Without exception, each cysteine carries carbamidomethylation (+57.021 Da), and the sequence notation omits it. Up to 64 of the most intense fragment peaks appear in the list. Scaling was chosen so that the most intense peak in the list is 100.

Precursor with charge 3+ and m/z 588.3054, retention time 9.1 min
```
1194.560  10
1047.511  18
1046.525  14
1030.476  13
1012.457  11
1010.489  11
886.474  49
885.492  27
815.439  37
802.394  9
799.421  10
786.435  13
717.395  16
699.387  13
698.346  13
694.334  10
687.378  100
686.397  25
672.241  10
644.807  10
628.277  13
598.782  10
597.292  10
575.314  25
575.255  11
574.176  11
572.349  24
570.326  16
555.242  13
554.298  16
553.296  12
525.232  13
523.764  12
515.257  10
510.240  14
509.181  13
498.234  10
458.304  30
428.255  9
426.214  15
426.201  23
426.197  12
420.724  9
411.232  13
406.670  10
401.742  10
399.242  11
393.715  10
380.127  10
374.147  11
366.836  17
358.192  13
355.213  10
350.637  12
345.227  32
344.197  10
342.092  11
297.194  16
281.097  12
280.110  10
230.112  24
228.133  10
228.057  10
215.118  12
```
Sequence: AASILNFCAQN[+0.9840]NIAVR, medium; AASILNFCAQ[+0.9840]NNIAVR, very low; AASILNFCAQNN[+0.9840]IAVR, very low
Species: Acetivibrio thermocellus
Measured neutral mass: 1761.894 Da
Peak assignments for the first candidate: 345.227 [y(3) +AVR] | 458.304 [y(4) +I] | 572.349 [y(5) +N] | 687.378 [y(6) +N[+0.9840]] | 344.197 [y(6) 2+] | 815.439 [y(7) +Q] | 886.474 [y(8) +A] | 1046.525 [y(9) +C] | 523.764 [y(9) 2+] | 597.292 [y(10) 2+ +F] | 230.112 [b(3) +AAS] | 570.326 [b(6) +ILN] | 717.395 [b(7) +F] | 802.394 [y(14)-NH3 2+] | 553.296 [b(6)-NH3] | 699.387 [b(7)-H2O] | 428.255 [internal SILN]

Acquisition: Sample source (organism): Acetivibrio thermocellus DSM 2360. The sample: strain: DSM 2360; material: secretome; medium: MTC medium with cellobiose. The digesting enzyme was trypsin. Mass spectrometer used: timsTOF HT.